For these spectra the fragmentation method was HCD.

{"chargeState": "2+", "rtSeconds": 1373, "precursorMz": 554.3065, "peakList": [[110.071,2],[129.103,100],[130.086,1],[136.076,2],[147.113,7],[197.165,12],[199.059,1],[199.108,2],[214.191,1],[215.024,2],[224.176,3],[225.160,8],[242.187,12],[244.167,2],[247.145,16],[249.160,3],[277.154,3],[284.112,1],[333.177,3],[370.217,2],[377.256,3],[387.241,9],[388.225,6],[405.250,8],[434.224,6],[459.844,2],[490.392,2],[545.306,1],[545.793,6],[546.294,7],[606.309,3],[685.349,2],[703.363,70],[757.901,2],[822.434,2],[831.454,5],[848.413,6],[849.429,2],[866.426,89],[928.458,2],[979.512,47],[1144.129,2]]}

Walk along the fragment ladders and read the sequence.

The precursor at m/z 554.3065, charge 2+, has a neutral mass of 1106.598 Da.

y ladder, read from the C-terminal end, beginning with water plus a proton (19.018):
y1 147.113: +128.095 = K
y 333.177: +186.064 = maybe W, or A + D, or E + G; order not shown
y 434.224: +101.047 = T
y 606.309: +172.085 = maybe A + T; order not shown
y 703.363: +97.054 = P
y 866.426: +163.063 = Y
y 979.512: +113.086 = L/I
End of the y ladder to MH+: 128.09 = K

Stepping through the b ions from the N-terminus, beginning from a proton (1.007):
b2 242.187: +241.180 = maybe K + L/I; order not shown
b3 405.250: +163.063 = Y

Reading, N- to C-terminus: KLYP[gap 172.085]T[gap 186.064]K (unresolved stretches are given as masses). Read L as L or I.

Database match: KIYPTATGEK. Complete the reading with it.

TA weighs 172.085, for the gap of 172.085.
GE weighs 186.064, for the gap of 186.064.
Calculated mass 1106.597 Da; observed 1106.598 Da.

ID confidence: confident, 99%
Explained peaks: 129.103 y1-H2O, 866.426 y8, 703.363 y7, 979.512 y9, 242.187 b2, 387.241 b3-H2O, 405.250 b3, 225.160 b2-NH3, 546.294 parent-NH3(2+)+i, 147.113 y1, 545.793 parent-NH3(2+), 434.224 y4, 388.225 b7(2+), 848.413 y8-H2O, 277.154 internal-IY, 249.160 internal-IY-CO, 606.309 y6, 377.256 a3, 333.177 y3, 224.176 b2-H2O, 685.349 y7-H2O, 136.076 immonium Y, 199.108 internal-PT, 545.306 parent-H2O(2+), 130.086 y1-NH3, 214.191 a2